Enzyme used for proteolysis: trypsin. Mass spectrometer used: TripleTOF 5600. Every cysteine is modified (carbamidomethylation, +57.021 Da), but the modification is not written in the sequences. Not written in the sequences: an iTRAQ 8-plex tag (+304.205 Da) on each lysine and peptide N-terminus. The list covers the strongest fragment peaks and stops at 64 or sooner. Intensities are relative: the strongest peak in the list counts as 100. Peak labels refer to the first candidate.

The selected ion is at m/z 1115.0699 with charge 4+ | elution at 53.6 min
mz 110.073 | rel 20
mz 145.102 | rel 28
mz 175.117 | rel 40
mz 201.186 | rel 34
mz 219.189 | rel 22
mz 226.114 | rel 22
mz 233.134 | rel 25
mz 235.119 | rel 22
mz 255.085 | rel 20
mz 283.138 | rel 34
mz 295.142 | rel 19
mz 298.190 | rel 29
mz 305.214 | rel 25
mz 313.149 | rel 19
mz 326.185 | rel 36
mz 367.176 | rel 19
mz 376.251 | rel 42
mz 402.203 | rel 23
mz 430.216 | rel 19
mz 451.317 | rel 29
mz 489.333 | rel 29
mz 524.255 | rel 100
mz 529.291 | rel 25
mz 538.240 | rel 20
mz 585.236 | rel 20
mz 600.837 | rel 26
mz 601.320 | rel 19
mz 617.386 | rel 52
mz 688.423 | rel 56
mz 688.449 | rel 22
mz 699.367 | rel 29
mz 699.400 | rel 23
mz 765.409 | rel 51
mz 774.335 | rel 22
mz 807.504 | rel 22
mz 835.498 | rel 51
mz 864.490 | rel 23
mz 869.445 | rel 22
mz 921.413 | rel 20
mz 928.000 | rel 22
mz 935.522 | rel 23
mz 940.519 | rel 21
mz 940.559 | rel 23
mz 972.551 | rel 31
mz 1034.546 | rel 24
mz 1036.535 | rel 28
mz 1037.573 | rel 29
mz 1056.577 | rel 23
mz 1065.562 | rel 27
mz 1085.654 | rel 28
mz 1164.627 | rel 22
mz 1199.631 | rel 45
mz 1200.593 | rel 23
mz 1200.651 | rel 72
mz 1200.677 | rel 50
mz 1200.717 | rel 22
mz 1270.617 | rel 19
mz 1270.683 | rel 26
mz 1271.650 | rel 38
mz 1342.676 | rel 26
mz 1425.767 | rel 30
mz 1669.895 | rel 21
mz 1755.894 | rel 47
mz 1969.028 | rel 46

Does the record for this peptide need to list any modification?
Negative.

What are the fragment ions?
y1 = 175.117 | y4 = 524.255 | y6 = 765.409 | y8 = 935.522 | y9 = 1036.535 | y10 = 1199.631 | b1 = 376.251 | b2 = 489.333 | b3 = 617.386 | b4 = 688.423 | b5 = 835.498 | b6 = 972.551 | b7 = 1085.654 | b8 = 1200.677 | b8++ = 600.837 | b10 = 1425.767 | b13 = 1755.894 | b14++ = 928.000 | b15 = 1969.028 | b16++ = 1034.546 | y25-H2O++ = 1342.676 | b13-H2O++ = 869.445 | a5 = 807.504 | int(PH) = 235.119 | int(PAN) = 283.138 | int(PQS-H2O) = 295.142 | int(PQS) = 313.149 | H immonium = 110.073 | intact tag = 305.214

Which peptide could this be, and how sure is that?
* ALQAFHLDPQSWGVNVQPYSGSPANFAAYTAVLQPHDR | 99%